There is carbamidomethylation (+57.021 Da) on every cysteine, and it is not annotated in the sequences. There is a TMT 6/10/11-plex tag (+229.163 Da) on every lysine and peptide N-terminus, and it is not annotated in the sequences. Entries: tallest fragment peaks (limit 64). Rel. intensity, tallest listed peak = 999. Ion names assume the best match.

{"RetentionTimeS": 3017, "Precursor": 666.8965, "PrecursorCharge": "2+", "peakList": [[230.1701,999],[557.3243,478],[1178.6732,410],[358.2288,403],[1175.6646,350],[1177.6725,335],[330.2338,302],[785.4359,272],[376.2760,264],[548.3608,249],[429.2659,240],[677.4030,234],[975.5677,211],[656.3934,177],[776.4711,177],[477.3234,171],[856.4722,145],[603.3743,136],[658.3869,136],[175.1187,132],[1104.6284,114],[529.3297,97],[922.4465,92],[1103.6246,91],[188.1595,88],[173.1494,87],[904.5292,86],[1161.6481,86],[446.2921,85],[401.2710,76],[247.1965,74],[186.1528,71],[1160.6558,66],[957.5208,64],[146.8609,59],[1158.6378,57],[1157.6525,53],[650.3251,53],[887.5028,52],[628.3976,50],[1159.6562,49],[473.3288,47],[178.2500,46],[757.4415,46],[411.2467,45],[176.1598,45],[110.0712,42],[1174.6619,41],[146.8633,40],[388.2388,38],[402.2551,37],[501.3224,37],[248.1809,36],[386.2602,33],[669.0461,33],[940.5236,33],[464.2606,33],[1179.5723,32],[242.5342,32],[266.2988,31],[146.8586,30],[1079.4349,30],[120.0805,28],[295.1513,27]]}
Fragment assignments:
376.2760: y_1
477.3234: y_2
548.3608: y_3
677.4030: y_4
776.4711: y_5
904.5292: y_6
975.5677: y_7
358.2288: b_1
429.2659: b_2
557.3243: b_3
656.3934: b_4
785.4359: b_5
856.4722: b_6
957.5208: b_7
887.5028: y_6-NH3
330.2338: a_1
401.2710: a_2
529.3297: a_3
628.3976: a_4
757.4415: a_5
658.3869: p-NH3++
230.1701: whole tag
Best candidate: QAQVEATK
Certainty: 0.99
Modified residues: only the fixed ones
Molecular formula: C52[13C]8H103N13[15N]2O18
Theoretical neutral mass: 1331.7815 Da
Mass error: -2.3 ppm
From protein: Presequence protease, mitochondrial (PITRM1, Q5JRX3)
Location: 514-521
Species: Homo sapiens

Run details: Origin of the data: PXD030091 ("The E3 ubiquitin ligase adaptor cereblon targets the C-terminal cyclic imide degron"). The study's record names Homo sapiens and Bos taurus. Sample conditions: strain: HEK293T; material: cells. Proteins were subjected to digestion with trypsin. Measured on Orbitrap Fusion Lumos (HCD).